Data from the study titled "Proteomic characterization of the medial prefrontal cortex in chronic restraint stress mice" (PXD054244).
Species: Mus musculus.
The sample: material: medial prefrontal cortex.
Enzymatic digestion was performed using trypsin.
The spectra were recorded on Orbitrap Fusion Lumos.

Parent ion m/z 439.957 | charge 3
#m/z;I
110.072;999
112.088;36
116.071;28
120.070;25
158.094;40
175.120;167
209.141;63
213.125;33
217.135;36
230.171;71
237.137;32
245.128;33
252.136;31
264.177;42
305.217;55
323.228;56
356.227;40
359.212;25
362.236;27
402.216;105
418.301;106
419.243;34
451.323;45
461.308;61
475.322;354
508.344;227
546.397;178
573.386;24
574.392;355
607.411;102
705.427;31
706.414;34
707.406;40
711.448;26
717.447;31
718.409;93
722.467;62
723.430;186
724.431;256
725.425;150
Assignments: 110.072 H immonium | 209.141 VH-CO internal | 237.137 VH internal | 305.217 whole tag | 356.227 b4²⁺ | 418.301 b1 | 451.323 y1 | 475.322 b2 | 508.344 y2 | 546.397 a3 | 574.392 b3 | 607.411 y3 | 711.448 b4
Peptide: [TMTpro]-LGVHVGK[TMTpro] (0.98)
Theoretical neutral mass: 1316.8426 Da
Protein: Plexin-A1 (Plxna1, P70206)
Taxon: Mus musculus
Precursor neutral mass: 1316.849 Da
Residues the ladder does not order: none